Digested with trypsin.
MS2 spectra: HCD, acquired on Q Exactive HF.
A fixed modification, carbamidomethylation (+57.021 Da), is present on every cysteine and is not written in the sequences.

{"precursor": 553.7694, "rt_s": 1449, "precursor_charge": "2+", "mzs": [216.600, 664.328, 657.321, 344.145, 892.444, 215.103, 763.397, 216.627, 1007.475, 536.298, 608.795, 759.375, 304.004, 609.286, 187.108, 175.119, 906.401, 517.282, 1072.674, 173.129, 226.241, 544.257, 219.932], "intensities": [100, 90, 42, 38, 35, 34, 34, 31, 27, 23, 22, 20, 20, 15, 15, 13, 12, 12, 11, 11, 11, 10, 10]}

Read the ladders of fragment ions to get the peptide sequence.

Since the precursor at m/z 553.7694 has charge 2+, its neutral mass is 1105.524 Da.

Beginning at water plus a proton (19.018), read the y ions from the C-terminus:
y1 175.119: +156.101 = R
y? 664.328: +489.209 = residues left unassigned
y? 763.397: +99.069 = V
y? 892.444: +129.047 = E
y? 1007.475: +115.031 = D
Last y -> MH+ (whole peptide): 99.06 = V

With a proton (1.007) as the starting point, the b ladder from the N-terminus reads:
b2 215.103: +214.096 = possibly D + V
b3 344.145: +129.042 = E
b5 544.257: +200.112 = possibly L/I + S, or T + V

Given the precursor mass, the b ion at 544.257 and the y ion at 664.328 break bonds that are 101.05 apart: T
Given the precursor mass, the b ion at 544.257 and the y ion at 175.119 break bonds that are 388.16 apart: residues left unassigned

That gives VDEVT<388.16>R; these steps do not settle the rest.

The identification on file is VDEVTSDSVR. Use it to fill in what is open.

SDSV accounts for the 388.16 gap (calc. 388.159).
Total: 1105.525 Da calculated, 1105.524 Da from the precursor.

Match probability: 0.99
Annotation: 175.119 (y1); 187.108 (a2); 215.103 (b2); 344.145 (b3); 544.257 (b5); 664.328 (y6); 763.397 (y7); 892.444 (y8); 1007.475 (y9)